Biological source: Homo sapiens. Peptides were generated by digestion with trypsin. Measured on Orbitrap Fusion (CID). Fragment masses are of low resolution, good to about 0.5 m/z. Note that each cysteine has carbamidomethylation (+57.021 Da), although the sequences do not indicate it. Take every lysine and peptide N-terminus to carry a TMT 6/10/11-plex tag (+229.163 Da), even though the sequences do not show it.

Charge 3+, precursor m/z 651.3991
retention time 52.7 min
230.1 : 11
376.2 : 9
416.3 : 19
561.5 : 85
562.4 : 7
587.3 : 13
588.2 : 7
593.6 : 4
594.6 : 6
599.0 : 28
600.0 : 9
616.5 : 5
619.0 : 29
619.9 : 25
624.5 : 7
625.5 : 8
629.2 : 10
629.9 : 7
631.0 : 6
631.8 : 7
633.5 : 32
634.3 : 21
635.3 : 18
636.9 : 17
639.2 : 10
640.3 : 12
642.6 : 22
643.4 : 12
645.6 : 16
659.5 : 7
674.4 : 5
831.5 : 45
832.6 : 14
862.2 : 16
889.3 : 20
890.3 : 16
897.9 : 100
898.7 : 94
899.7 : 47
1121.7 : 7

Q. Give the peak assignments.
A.
  376.2 y1 +K
  1121.7 y6
  561.5 y6^2
  619.0 y7^2 +D
  587.3 b1 +K
  831.5 b3 +ED
  416.3 b3^2
  659.5 b5^2 +KE
  674.4 y8-H2O^2
  645.6 parent-H2O^3
  832.6 b3 isotope

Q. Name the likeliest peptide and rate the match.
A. KEDKETSAK, confident, 99%